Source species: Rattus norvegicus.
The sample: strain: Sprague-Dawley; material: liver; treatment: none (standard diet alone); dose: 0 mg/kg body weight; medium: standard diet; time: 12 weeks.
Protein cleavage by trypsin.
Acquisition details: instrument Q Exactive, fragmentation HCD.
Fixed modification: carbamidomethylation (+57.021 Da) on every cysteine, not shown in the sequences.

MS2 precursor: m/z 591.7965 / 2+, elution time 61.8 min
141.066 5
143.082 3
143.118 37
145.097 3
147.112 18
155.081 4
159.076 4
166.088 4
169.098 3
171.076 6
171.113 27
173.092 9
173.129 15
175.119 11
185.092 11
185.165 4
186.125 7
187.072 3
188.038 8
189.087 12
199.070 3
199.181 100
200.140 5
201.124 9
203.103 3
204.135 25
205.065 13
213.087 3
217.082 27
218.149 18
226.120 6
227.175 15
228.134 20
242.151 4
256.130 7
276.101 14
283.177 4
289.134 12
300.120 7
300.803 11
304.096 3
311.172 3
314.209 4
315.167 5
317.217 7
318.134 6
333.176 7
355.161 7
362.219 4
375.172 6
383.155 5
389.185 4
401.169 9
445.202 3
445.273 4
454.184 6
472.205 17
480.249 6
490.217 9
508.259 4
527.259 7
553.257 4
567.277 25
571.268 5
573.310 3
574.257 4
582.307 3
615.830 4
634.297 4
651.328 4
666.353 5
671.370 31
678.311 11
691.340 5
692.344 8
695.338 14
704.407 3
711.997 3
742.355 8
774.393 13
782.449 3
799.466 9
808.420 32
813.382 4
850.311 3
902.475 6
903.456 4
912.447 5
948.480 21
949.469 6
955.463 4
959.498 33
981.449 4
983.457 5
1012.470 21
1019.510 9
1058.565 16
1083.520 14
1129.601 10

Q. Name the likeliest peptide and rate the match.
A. VAGM[Oxidation]LQSFEGK (prob. 99%)

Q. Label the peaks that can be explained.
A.
- y(1), 147.112
- y(2), 204.135
- y(3), 333.176
- y(4), 480.249
- y(5), 567.277
- y(6), 695.338
- y(7), 808.420
- y(8), 955.463
- y(9), 1012.470
- y(10), 1083.520
- b(2), 171.113
- b(3), 228.134
- b(4), 375.172
- y(2)-H2O, 186.125
- y(3)-H2O, 315.167
- y(6)-NH3, 678.311
- y(9)-CH4SO, 948.480
- y(10)-CH4SO, 1019.510
- b(4)-CH4SO, 311.172
- a(2), 143.118
- a(3), 200.140
- AGM[Oxidation] internal, 276.101
- M[Oxidation]LQ internal, 389.185
Likely co-fragmented peptide: LISETTAVCKPEQVAK [z=3] - y(2) 218.149, b(2) 227.175, b(3) 314.209, y(3) 317.217, y(6) 671.370, y(7) 799.466, y(8) 959.498, y(9) 1058.565, y(10) 1129.601